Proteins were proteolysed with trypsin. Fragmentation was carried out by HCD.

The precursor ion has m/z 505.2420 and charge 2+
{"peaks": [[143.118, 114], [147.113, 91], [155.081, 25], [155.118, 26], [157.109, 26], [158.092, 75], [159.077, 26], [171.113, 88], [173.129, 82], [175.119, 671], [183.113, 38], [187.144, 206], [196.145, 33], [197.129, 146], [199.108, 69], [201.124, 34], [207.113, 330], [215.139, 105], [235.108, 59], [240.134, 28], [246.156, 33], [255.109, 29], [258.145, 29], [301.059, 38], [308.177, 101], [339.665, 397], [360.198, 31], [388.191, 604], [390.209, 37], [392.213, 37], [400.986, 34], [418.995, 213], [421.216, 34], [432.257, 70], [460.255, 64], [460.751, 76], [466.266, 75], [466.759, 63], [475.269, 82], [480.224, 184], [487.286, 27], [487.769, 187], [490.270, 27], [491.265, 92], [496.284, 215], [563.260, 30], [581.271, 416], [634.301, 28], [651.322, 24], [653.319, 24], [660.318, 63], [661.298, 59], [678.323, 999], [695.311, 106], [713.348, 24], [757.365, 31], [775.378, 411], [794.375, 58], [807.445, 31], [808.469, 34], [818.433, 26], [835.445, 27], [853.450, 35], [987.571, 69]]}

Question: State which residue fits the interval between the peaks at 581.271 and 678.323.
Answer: The separation is 97.052, consistent with proline (P) at residue mass 97.053.

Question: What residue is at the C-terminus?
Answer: R (arginine).

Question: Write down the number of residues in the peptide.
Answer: Peptide length = 9 residues.

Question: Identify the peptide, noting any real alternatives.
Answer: AYPPTSMSR
Confidence: firm, 99%

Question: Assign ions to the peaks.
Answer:
| m/z | ion |
|---|---|
| 678.323 | y6 |
| 175.119 | y1 |
| 388.191 | y7++ |
| 581.271 | y5 |
| 775.378 | y7 |
| 339.665 | y6++ |
| 207.113 | a2 |
| 480.224 | y4 |
| 171.113 | internal PT-CO |
| 158.092 | y1-NH3 |
| 199.108 | internal PT |
| 660.318 | y6-H2O |
| 661.298 | y6-NH3 |
| 235.108 | b2 |
| 757.365 | y7-H2O |
| 563.260 | y5-H2O |
| 157.109 | y1-H2O |

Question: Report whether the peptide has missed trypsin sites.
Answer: No missed cleavages.